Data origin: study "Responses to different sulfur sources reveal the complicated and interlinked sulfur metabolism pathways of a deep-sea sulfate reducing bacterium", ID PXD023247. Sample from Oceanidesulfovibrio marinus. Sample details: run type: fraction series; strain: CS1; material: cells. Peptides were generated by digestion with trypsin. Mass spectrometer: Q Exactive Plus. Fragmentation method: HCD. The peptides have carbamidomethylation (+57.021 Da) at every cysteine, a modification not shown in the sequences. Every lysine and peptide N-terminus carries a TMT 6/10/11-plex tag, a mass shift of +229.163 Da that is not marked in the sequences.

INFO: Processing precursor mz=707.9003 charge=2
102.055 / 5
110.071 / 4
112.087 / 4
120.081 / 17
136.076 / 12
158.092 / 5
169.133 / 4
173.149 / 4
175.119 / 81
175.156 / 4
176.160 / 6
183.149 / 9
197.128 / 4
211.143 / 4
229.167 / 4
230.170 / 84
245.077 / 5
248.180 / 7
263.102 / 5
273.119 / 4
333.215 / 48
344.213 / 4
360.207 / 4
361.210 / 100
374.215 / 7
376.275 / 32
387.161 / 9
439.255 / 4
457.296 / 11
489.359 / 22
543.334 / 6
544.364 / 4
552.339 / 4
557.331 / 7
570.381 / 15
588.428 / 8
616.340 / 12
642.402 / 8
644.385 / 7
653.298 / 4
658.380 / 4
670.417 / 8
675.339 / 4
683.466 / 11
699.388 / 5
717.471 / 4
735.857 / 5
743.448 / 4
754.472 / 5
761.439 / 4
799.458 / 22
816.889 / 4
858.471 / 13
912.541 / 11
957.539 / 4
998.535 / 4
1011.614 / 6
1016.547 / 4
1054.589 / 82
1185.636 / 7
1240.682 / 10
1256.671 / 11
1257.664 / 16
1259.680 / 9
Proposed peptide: MPVLEIVNDR
P(correct): 99%
PTMs: only the fixed ones | Monoisotopic mass: 1413.7853 Da | Error: +0.5 ppm | Explained intensity: 63% | Backbone bonds with an ion: 8 of 9 | Protein: Flagellar motor switch protein FliM (fliM, A0A6P1ZF05) | Location: 51-60 | Organism: Oceanidesulfovibrio marinus | Observed mass: 1413.786 Da | Stretches of unproven order: N8-D9
Annotation:
- 102.055: E immonium
- 112.087: R-NH3 immonium
- 158.092: y1-NH3
- 169.133: PV-CO internal
- 175.119: y1
- 197.128: PV internal
- 230.170: whole tag
- 273.119: y2-NH3
- 333.215: a1
- 361.210: b1
- 387.161: y3-NH3
- 439.255: PVLE internal
- 552.339: PVLEI internal
- 557.331: b3
- 616.340: y5
- 670.417: b4
- 699.388: precursor-NH3²⁺
- 799.458: b5
- 858.471: y7
- 912.541: b6
- 957.539: y8
- 1011.614: b7
- 1054.589: y9
- 1240.682: b9